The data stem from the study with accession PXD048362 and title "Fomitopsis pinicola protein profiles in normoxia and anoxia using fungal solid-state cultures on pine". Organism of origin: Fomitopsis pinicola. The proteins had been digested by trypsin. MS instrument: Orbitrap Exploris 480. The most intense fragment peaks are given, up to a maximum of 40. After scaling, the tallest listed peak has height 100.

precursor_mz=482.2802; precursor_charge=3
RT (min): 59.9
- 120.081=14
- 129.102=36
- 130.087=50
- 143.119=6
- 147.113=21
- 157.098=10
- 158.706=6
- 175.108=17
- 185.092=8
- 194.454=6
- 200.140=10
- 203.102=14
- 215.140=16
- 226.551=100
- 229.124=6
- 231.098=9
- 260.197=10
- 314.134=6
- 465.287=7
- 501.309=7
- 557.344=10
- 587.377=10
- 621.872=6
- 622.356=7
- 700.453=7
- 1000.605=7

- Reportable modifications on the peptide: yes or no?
  No, nothing to report.

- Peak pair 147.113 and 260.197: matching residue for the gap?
  Taking the difference yields 113.084, in agreement with leucine or isoleucine (L/I), residue mass 113.084.

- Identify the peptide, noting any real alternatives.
  TTEIGDKIVEVLK
Confidence in the match: 99%

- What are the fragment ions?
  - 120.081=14 [none]
- 129.102=36 [y1-H2O]
- 130.087=50 [y1-NH3]
- 143.119=6 [none]
- 147.113=21 [y1]
- 157.098=10 [none]
- 158.706=6 [none]
- 175.108=17 [a2]
- 185.092=8 [b2-H2O]
- 194.454=6 [none]
- 200.140=10 [none]
- 203.102=14 [b2]
- 215.140=16 [none]
- 226.551=100 [none]
- 229.124=6 [none]
- 231.098=9 [int. TE]
- 260.197=10 [y2]
- 314.134=6 [b3-H2O]
- 465.287=7 [none]
- 501.309=7 [none]
- 557.344=10 [y10 2+]
- 587.377=10 [y5]
- 621.872=6 [y11 2+]
- 622.356=7 [none]
- 700.453=7 [none]
- 1000.605=7 [y9]

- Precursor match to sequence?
  theoretical_mz=482.2801; error=+0.2 ppm.

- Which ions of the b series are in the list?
  b2.